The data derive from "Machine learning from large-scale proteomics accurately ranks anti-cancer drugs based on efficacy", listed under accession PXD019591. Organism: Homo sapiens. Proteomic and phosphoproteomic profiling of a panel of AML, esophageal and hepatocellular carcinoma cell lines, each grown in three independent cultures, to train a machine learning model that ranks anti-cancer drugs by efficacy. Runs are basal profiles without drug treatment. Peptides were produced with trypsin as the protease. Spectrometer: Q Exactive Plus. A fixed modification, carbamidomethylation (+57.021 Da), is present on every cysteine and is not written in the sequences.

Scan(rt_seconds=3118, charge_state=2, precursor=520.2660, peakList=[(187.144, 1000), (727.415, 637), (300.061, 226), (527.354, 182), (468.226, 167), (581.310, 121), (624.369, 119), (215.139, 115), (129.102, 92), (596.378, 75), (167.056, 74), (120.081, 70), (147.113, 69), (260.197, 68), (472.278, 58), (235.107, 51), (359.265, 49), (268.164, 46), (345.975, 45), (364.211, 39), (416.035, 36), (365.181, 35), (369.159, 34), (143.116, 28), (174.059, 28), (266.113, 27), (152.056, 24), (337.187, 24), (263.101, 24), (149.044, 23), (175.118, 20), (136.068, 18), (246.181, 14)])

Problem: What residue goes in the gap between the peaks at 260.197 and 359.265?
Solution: It works out to 99.068, which fits valine (V) (residue mass 99.068).

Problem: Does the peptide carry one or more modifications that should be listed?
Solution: Reportable modification: yes; phosphorylation on S4.

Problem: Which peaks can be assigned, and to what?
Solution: y1 = 147.11; y2 = 260.20; y3 = 359.27; y5 = 527.35; b2 = 215.14; y1-H2O = 129.10; y6-H3PO4 = 596.38; y7-H3PO4 = 727.42; y7-H3PO4^2 = 364.21; a2 = 187.14; int(PAV) = 268.16

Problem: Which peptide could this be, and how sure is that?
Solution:
1. TIMS[Phospho]PAVLK, confident, 99%